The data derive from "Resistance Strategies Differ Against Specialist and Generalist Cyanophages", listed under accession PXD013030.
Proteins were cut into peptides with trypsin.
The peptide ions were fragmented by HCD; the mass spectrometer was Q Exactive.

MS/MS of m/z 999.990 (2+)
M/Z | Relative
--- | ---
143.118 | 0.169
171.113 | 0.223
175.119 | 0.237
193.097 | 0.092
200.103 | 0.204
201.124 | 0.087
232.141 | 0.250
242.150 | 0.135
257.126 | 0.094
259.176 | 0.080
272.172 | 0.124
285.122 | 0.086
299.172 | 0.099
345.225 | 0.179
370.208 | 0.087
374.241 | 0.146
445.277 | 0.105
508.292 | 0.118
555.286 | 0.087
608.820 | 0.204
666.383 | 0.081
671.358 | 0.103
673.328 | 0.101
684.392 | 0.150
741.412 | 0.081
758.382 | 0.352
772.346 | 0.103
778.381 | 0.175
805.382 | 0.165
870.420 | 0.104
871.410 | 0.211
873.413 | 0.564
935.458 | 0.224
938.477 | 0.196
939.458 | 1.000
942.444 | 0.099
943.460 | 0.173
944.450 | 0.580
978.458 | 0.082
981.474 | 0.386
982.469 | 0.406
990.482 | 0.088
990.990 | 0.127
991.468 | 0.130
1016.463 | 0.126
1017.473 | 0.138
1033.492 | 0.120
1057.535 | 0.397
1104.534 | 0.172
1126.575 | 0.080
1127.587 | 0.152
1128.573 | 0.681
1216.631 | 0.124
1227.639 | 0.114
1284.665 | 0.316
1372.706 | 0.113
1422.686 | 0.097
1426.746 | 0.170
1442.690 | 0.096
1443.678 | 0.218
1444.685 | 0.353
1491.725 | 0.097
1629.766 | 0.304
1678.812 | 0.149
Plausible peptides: {"AVAQGQC[+57.0215]GVALAN[+0.9840]SYYLGR": "99%"}
Theoretical neutral mass: 1997.9629 Da | Explained intensity: 52% | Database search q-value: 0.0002 | Order not fixed by the main ion series: A1-V2, G5-Q6
Annotation:
143.12 → a2
171.11 → b2
175.12 → y1
200.10 → internal AQ
232.14 → y2
242.15 → b3
257.13 → internal AQG
299.17 → internal VAQ
345.23 → y3
370.21 → b4
508.29 → y4
555.29 → b6
671.36 → y5
758.38 → y6
772.35 → b8
870.42 → y16-H2O²⁺
871.41 → b9
873.41 → y7
942.44 → b10
944.45 → y8
990.99 → prec-H2O²⁺
991.47 → prec-NH3²⁺
1057.54 → y9
1126.58 → b12
1128.57 → y10
1227.64 → y11
1284.67 → y12
1444.69 → y13
1629.77 → y15